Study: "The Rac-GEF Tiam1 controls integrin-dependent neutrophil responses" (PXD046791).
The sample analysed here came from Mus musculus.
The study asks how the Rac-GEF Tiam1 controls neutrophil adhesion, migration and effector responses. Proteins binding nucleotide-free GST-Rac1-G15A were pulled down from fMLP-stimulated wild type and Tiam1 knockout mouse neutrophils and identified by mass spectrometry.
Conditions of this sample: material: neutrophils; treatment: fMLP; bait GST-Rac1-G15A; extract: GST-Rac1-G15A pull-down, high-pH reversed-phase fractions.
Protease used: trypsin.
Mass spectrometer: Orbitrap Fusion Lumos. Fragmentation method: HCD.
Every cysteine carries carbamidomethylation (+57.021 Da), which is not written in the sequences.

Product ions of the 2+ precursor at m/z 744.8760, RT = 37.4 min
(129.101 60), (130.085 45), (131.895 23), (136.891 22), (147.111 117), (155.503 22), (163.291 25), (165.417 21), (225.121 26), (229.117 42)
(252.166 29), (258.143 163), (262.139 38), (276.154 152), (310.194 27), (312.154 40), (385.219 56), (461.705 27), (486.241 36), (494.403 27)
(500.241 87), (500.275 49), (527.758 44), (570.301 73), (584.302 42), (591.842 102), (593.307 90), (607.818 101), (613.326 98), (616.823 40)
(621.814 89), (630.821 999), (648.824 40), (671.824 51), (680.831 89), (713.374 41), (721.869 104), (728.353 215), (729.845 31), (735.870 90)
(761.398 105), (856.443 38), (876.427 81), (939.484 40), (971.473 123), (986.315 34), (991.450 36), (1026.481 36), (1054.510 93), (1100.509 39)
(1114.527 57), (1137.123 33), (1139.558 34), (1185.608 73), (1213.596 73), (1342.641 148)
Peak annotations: y1 +K = 147.11 | y2 +E = 276.15 | y6 = 761.40 | y7 +D = 876.43 | y8 +D = 991.45 | y10^2 +LR = 630.82 | b2 +LD = 229.12 | b5 +LRD = 613.33 | b6 +D = 728.35 | b7 +K = 856.44 | b8 +D = 971.47 | b8^2 = 486.24 | b9 +T[Formyl] = 1100.51 | b10 +I = 1213.60 | b11 +E = 1342.64 | b11^2 = 671.82 | y1-H2O = 129.10 | y1-NH3 = 130.09 | y2-H2O = 258.14 | y10-H2O^2 = 621.81 | a10 = 1185.61 | p-H2O^2 = 735.87 | internal DLR = 385.22 | internal DLRD = 500.24
Proposed peptides:
- LDLRDDKDT[Formyl]IEK (prob. 90%)
Theoretical neutral mass: 1487.7468 Da; Explained intensity: 67%; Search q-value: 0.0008